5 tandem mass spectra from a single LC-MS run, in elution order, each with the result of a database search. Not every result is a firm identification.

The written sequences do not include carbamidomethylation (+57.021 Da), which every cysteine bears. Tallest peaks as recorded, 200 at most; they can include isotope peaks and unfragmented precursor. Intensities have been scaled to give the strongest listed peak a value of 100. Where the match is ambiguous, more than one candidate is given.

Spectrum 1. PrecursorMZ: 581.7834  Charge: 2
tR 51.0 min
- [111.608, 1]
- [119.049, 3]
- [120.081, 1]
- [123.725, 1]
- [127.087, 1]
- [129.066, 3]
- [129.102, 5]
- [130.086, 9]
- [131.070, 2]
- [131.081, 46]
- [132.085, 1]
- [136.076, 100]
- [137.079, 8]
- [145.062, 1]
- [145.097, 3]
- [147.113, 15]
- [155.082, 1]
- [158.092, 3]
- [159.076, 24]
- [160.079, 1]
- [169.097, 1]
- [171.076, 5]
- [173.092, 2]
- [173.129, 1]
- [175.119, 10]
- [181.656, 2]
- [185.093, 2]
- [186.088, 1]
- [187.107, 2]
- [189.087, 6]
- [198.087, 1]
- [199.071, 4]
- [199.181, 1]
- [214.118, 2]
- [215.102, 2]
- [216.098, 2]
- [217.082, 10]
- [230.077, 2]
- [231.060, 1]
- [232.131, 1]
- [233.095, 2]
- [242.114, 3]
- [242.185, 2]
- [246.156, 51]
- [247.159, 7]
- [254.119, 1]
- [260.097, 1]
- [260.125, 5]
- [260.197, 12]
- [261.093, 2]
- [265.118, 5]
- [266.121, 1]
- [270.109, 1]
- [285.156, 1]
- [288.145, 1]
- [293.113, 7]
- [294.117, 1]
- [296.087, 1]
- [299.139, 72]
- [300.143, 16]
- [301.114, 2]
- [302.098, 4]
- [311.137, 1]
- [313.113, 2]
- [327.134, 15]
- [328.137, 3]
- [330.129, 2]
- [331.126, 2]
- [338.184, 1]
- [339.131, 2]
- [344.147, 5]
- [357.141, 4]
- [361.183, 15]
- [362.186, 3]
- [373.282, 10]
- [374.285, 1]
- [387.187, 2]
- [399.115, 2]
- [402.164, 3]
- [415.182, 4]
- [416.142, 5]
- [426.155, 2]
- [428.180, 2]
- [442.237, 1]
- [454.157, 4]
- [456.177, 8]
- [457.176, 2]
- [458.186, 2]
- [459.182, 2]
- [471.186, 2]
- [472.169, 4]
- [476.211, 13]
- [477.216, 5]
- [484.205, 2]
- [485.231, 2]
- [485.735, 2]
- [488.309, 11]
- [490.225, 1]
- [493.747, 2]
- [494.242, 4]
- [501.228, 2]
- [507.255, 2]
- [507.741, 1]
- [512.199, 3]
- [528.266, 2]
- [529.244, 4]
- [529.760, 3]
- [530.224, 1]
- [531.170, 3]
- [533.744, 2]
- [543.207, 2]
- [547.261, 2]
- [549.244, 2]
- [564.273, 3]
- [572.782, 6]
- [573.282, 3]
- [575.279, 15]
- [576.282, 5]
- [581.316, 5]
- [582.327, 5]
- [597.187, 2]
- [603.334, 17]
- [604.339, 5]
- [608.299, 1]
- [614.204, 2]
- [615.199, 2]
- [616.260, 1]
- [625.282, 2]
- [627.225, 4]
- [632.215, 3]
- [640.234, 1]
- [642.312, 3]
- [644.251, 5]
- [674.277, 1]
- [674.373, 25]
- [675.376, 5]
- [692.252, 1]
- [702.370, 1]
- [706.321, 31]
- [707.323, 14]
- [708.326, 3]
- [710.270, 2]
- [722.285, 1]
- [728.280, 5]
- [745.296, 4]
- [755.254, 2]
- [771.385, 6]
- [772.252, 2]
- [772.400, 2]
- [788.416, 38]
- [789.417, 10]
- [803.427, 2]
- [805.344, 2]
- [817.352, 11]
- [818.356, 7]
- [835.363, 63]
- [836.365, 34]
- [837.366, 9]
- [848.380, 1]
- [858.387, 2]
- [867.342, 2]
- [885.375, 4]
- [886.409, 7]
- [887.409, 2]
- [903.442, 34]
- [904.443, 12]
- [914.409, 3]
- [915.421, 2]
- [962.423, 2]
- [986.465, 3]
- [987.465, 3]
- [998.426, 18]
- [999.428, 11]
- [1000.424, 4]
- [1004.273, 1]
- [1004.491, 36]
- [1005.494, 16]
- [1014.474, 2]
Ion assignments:
147.11 → y1+
260.20 → y2+
373.28 → y3+
488.31 → y4+
603.33 → y5+
674.37 → y6+
788.42 → y7+
903.44 → y8+
1004.49 → y9+
159.08 → b2+
260.13 → b3+
129.10 → y1-H2O+
130.09 → y1-NH3+
242.19 → y2-H2O+
771.39 → y7-NH3+
886.41 → y8-NH3+
987.47 → y9-NH3+
493.75 → y9-H2O++
529.76 → y10-NH3++
242.11 → b3-H2O+
357.14 → b4-H2O+
471.19 → b5-H2O+
472.17 → b5-NH3+
543.21 → b6-NH3+
131.08 → a2+
232.13 → a3+
572.78 → prec-H2O++
301.11 → internal-DNA
302.10 → internal-ADD
313.11 → internal-TDN-H2O
331.13 → internal-TDN
344.15 → internal-DDL
402.16 → internal-ATDN
415.18 → internal-ADDL
416.14 → internal-DNAD
132.09 → a2+ isotope
160.08 → b2+ isotope
374.29 → y3+ isotope
573.28 → prec-H2O++ isotope
604.34 → y5+ isotope
675.38 → y6+ isotope
789.42 → y7+ isotope
887.41 → y8-NH3+ isotope
904.44 → y8+ isotope
1005.49 → y9+ isotope
Suggested sequence: SATDNADDLIK
Confidence: firm
Mods: none; Error: +0.8 ppm; Backbone bonds with an ion: 9 of 10; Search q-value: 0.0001; Stretches of unproven order: S1-A2
Another precursor seems to contribute: YYEMVDDAR (2+, m/z 581.25): y1+ 175.12, y2+ 246.16, b2+ 327.13, y3+ 361.18, b3+ 456.18, y4+ 476.21, y5+ 575.28, y6+ 706.32, y7+ 835.36, y8+ 998.43

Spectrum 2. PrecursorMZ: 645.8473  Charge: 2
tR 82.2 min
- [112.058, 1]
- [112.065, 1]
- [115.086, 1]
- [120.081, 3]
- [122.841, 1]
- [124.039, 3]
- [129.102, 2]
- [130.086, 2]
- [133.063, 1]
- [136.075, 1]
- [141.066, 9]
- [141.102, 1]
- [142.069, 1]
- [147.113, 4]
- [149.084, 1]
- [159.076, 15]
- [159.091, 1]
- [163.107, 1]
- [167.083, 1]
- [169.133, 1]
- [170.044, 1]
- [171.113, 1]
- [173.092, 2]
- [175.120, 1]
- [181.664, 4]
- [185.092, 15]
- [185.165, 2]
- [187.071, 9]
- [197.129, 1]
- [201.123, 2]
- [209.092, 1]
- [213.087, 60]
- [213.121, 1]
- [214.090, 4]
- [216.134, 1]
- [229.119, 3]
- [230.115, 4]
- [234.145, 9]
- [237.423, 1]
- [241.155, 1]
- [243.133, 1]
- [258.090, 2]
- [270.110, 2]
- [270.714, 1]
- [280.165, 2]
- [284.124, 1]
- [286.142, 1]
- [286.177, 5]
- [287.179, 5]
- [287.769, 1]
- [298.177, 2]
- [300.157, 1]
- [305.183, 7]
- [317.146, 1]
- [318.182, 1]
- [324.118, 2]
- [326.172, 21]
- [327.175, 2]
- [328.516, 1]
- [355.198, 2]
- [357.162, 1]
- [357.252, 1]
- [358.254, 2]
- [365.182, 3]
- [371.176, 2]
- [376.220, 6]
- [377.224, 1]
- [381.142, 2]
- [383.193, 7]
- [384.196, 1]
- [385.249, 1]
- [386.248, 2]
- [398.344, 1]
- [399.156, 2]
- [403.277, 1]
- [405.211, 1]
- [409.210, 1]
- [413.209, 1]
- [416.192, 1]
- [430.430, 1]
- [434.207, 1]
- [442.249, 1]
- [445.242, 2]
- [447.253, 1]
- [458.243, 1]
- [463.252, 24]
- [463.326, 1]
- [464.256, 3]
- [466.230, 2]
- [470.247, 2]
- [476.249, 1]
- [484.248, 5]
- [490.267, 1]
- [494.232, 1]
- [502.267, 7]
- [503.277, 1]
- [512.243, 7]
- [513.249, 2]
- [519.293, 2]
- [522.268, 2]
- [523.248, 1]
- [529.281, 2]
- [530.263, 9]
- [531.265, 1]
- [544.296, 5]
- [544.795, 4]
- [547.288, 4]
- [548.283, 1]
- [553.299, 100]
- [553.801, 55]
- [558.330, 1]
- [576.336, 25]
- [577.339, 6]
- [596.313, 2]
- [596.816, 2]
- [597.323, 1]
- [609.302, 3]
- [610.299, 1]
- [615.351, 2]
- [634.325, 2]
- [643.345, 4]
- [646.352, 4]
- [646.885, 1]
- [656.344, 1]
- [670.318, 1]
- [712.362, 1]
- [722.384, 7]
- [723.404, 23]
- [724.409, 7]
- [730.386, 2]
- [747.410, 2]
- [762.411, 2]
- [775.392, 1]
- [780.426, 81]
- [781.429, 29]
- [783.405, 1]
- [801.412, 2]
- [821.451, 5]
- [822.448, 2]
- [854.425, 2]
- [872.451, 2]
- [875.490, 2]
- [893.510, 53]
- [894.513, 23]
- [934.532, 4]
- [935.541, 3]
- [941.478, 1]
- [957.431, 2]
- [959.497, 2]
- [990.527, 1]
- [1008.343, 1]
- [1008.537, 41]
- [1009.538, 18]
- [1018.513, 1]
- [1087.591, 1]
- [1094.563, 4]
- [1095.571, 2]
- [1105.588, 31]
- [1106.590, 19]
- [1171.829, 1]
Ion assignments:
175.12 → y1+
522.27 → y4+
609.30 → y5+
722.38 → y6+
821.45 → y7+
934.53 → y8+
1094.56 → y9+
596.31 → y10++
197.13 → b2+
357.16 → b3+
470.25 → b4+
169.13 → a2+
442.25 → a4+
136.08 → imm(Y)
596.82 → y10++ isotope
597.32 → y10++ 2nd isotope
610.30 → y5+ isotope
822.45 → y7+ isotope
935.54 → y8+ isotope
1095.57 → y9+ isotope
Suggested sequence: VPCLVISPYSR
Confidence: tentative
Competing matches: VPCIVISPYSR (speculative)
Mass alone cannot separate the I and L versions.
Another precursor seems to contribute: GEPDLGFISAASK (2+, m/z 646.33): y1+ 147.11, b2+ 187.07, y2+ 234.15, b3+ 284.12, y3+ 305.18, y4+ 376.22, y5+ 463.25, y6+ 576.34, y7+ 723.40, y8+ 780.43, y9+ 893.51, y10+ 1008.54, y11+ 1105.59

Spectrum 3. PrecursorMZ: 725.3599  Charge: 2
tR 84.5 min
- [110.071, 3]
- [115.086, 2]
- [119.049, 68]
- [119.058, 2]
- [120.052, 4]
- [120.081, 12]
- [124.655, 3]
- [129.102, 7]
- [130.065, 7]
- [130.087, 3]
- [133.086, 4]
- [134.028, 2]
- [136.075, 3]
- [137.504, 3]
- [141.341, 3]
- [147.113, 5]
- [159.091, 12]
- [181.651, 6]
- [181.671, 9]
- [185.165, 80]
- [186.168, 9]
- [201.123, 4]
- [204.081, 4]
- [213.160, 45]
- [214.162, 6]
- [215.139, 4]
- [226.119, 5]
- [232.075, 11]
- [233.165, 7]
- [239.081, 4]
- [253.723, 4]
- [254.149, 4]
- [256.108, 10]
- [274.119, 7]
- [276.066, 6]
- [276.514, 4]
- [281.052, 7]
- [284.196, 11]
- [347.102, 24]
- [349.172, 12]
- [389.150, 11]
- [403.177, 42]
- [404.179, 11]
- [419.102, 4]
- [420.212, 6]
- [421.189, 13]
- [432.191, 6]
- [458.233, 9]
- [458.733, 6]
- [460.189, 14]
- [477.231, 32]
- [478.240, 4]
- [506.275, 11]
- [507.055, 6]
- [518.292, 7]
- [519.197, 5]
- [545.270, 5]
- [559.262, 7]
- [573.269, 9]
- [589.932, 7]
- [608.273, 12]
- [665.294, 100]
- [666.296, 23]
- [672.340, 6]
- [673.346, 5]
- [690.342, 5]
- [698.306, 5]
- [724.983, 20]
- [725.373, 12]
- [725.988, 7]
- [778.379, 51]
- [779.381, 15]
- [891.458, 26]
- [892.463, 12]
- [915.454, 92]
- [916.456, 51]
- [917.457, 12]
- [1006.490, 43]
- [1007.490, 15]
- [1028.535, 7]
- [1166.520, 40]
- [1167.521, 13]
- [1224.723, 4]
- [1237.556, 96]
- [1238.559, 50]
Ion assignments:
147.11 → y1+
349.17 → y3+
420.21 → y4+
477.23 → y5+
608.27 → y6+
665.29 → y7+
778.38 → y8+
891.46 → y9+
1006.49 → y10+
1166.52 → y11+
1237.56 → y12+
213.16 → b2+
284.20 → b3+
672.34 → b6+
129.10 → y1-H2O+
130.09 → y1-NH3+
185.17 → a2+
204.08 → internal-AC-CO
232.08 → internal-AC
276.07 → internal-CD
347.10 → internal-ACD
389.15 → internal-CDL
460.19 → internal-ACDL
186.17 → a2+ isotope
214.16 → b2+ isotope
666.30 → y7+ isotope
673.35 → b6+ isotope
779.38 → y8+ isotope
892.46 → y9+ isotope
1007.49 → y10+ isotope
1167.52 → y11+ isotope
1238.56 → y12+ isotope
Suggested sequence: LVACDLIGMGASDK
Confidence: firm
Mods: only the fixed ones; Error: +3.4 ppm; Backbone bonds with an ion: 11 of 13; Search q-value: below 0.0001; Stretches of unproven order: L1-V2, S12-D13

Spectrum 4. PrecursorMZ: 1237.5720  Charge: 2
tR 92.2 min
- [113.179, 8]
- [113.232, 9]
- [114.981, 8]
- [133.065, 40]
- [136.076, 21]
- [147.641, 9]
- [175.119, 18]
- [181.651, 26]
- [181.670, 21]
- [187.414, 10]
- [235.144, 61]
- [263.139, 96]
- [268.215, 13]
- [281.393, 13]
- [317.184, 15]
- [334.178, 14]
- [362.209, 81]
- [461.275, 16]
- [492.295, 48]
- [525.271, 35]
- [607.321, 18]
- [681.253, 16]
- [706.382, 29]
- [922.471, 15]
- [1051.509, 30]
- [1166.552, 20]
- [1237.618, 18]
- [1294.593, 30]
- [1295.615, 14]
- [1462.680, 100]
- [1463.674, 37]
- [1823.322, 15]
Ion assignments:
175.12 → y1+
492.30 → y4+
607.32 → y5+
922.47 → y8+
1051.51 → y9+
1294.59 → y12+
1462.68 → y14+
263.14 → b2+
362.21 → b3+
525.27 → b4+
235.14 → a2+
334.18 → internal-YVA
461.28 → internal-VVYV
136.08 → imm(Y)
1463.67 → y14+ isotope
Suggested sequence: YVVYVADSDPAGADETDVDFAVR
Confidence: firm
Mods: none; Error: +0.4 ppm; Backbone bonds with an ion: 10 of 22; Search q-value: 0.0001; Stretches of unproven order: Y1-V2, V5-D9, P10-A11, G12-D14, T16-V18, F20-V22

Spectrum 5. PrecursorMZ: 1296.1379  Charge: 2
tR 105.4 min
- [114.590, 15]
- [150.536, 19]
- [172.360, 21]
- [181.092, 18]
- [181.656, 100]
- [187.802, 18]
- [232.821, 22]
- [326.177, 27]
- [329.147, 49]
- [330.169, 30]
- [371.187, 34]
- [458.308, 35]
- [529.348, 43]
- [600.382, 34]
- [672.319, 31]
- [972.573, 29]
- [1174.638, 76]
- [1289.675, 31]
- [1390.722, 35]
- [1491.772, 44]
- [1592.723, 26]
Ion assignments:
458.31 → y4+
529.35 → y5+
600.38 → y6+
972.57 → y10+
1174.64 → y12+
1289.68 → y13+
1390.72 → y14+
1491.77 → y15+
371.19 → b4+
672.32 → b7+
Suggested sequence: AIDAAETLDAETTDSDATSLAAAVLR
Confidence: good
Mods: none; Error: +0.1 ppm; Backbone bonds with an ion: 10 of 25; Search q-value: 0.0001; Stretches of unproven order: A1-A4, A5-T7, L8-E11, S15-D16, A17-L20, A23-R26

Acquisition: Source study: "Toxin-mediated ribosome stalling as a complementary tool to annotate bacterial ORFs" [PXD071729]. organism=Mycobacterium tuberculosis H37Rv. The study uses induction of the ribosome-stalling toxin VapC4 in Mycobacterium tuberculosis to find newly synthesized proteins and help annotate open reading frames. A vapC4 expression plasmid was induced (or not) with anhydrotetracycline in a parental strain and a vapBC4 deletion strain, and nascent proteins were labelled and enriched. The digesting enzyme was trypsin. What were the spectra measured on? Orbitrap Eclipse.